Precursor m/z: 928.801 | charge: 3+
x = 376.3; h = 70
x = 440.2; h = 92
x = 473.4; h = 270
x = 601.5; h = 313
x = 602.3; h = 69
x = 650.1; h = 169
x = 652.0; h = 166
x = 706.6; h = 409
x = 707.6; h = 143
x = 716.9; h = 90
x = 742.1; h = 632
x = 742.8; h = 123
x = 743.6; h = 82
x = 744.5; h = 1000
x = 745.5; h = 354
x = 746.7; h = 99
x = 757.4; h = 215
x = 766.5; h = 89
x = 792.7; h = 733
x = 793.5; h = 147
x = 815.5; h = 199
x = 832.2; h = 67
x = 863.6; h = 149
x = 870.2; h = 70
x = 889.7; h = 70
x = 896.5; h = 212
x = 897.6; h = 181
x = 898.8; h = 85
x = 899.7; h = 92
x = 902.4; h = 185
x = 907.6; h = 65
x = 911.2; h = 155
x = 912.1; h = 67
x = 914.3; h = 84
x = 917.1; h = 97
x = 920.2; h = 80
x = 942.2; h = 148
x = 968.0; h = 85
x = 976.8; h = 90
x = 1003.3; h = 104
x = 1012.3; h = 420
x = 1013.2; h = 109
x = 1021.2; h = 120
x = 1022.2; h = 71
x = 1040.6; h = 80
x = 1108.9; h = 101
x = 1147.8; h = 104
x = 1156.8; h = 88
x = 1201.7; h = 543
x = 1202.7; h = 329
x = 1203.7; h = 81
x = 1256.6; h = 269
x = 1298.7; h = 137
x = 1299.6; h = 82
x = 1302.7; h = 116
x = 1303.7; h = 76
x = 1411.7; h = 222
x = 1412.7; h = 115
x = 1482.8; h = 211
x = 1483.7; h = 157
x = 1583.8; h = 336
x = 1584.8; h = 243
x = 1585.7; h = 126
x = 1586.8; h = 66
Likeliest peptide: (+229.16)-SASSYSDIEEIATPDSSAPSSPK(+229.16) - 0.90
Mods: a TMT 6/10/11-plex tag on the N-terminus and a TMT 6/10/11-plex tag on K23; Elemental formula: C113[13C]8H192N26[15N]2O46; Calculated monoisotopic mass: 2783.3755 Da; Intensity explained: 67%; Order taken from the database: S1-I8, P14-S16, P19-S21
Fragment ions: 376.3 is y1; 473.4 is y2; 601.5 is y10 2+; 652.0 is y11 2+; 706.6 is b11 2+; 742.1 is b12 2+; 744.5 is y5; 745.5 is y5 iso1; 792.7 is b13 2+; 815.5 is y6; 832.2 is b14-H2O 2+; 889.7 is b15-H2O 2+; 902.4 is y7; 942.2 is b16 2+; 1012.3 is b18-H2O 2+; 1021.2 is b18 2+; 1040.6 is b8; 1156.8 is b21 2+; 1201.7 is y10; 1202.7 is y10 iso1; 1298.7 is b10; 1299.6 is b10 iso1; 1302.7 is y11; 1303.7 is y11 iso1; 1411.7 is b11; 1412.7 is b11 iso1; 1482.8 is b12; 1483.7 is b12 iso1; 1583.8 is b13; 1584.8 is b13 iso1

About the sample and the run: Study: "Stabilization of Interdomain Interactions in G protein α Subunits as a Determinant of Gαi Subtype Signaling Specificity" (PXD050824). The sample under study is from Homo sapiens. Enzyme: trypsin. Peptides were fragmented with CID and the spectra were recorded on Orbitrap Fusion. Fragment m/z values are accurate only to about 0.5.